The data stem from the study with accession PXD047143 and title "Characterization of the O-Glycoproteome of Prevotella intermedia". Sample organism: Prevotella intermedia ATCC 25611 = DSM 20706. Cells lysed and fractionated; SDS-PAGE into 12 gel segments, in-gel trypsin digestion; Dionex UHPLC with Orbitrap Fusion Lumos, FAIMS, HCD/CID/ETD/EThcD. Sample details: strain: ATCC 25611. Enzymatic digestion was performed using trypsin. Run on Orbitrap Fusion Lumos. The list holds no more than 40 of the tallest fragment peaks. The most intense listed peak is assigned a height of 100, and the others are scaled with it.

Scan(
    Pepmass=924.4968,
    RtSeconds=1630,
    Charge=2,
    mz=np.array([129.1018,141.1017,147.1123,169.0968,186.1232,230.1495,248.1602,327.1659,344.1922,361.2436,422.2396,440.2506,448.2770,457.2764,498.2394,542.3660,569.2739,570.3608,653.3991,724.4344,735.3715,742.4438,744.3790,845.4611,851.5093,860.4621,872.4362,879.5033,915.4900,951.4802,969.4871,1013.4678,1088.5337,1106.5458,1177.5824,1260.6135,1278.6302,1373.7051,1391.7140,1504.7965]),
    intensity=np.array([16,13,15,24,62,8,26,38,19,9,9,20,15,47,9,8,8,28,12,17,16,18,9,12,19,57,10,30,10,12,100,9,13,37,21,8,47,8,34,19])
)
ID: SAK(cam)LLTAHPSSSYSLTK - 70%
Matched peaks: 969.4871 -> y9 | 1278.6302 -> y12 | 457.2764 -> b4 | 327.1659 -> b3-NH3 | 1106.5458 -> y10 | 1391.7140 -> y13 | 879.5033 -> b8 | 570.3608 -> b5 | 248.1602 -> y2 | 1177.5824 -> y11 | 440.2506 -> b8++ | 851.5093 -> a8 | 344.1922 -> b3 | 1504.7965 -> y14 | 742.4438 -> b7 | 724.4344 -> b7-H2O | 735.3715 -> b14-H2O++ | 129.1018 -> y1-H2O | 448.2770 -> y4 | 147.1123 -> y1 | 1088.5337 -> y10-H2O | 653.3991 -> b6-H2O | 845.4611 -> y15++ | 951.4802 -> y9-H2O | 915.4900 -> p-H2O++ | 872.4362 -> y8 | 361.2436 -> y3 | 744.3790 -> b14++ | 1373.7051 -> y13-H2O | 230.1495 -> y2-H2O | 1260.6135 -> y12-H2O | 542.3660 -> a5